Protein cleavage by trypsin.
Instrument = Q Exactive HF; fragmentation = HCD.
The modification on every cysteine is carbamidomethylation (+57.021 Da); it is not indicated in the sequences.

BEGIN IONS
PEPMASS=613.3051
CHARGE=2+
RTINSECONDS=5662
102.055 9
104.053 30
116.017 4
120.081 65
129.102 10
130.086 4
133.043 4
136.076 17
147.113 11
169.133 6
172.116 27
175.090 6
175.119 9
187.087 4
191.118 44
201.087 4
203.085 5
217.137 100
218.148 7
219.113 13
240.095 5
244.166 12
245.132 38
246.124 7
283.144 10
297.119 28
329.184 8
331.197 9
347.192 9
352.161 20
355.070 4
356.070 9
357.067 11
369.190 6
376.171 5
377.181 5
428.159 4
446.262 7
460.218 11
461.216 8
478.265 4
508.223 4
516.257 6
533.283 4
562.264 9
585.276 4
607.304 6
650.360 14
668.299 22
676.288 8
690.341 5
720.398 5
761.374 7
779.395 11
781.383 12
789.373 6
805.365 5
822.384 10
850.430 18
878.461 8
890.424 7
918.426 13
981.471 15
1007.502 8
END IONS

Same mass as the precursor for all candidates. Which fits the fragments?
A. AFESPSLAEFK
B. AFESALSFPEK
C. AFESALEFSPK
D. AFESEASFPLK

C. Matched b and y ions stand at 4 for A, 6 for B, 9 for C and 4 for D.

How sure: 0.90
Annotated peaks:
m/z 102.055: imm(E)
m/z 120.081: imm(F)
m/z 129.102: y1-H2O
m/z 130.086: y1-NH3
m/z 147.113: y1
m/z 191.118: a2
m/z 219.113: b2
m/z 244.166: y2
m/z 331.197: y3
m/z 478.265: y4
m/z 607.304: y5
m/z 720.398: y6
m/z 878.461: y8
m/z 1007.502: y9